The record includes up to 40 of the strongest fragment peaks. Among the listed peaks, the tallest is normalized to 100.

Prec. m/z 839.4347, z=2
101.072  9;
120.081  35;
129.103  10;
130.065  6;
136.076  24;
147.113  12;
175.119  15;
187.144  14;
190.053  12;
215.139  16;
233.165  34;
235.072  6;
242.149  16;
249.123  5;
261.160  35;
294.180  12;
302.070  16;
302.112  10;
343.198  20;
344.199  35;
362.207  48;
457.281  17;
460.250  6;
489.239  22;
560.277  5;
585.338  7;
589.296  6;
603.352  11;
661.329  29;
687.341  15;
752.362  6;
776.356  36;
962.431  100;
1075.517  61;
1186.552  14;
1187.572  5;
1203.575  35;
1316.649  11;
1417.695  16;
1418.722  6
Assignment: IFTLQIWDTAGQER (0.50); alternatively LFTLQIWDTAGQER (0.50)
Neutral mass: 1676.855 Da
Peaks accounted for under the best match: 101.072 is immonium Q | 120.081 is immonium F | 175.119 is y1 | 187.144 is internal TL-CO | 215.139 is internal TL | 233.165 is a2 | 242.149 is internal LQ | 249.123 is internal FT | 261.160 is b2 | 302.112 is internal WD | 343.198 is internal TLQ | 344.199 is b3-H2O | 362.207 is b3 | 457.281 is b4-H2O | 489.239 is y4 | 560.277 is y5 | 585.338 is b5-H2O | 603.352 is b5 | 661.329 is y6 | 776.356 is y7 | 962.431 is y8 | 1075.517 is y9 | 1186.552 is y10-NH3 | 1203.575 is y10 | 1316.649 is y11 | 1417.695 is y12

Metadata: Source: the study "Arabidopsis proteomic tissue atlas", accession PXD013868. Source species: Arabidopsis thaliana. Sample details: strain: Columbia-0; genotype: wild type. The protease used was trypsin. Acquisition: HCD on Q Exactive HF.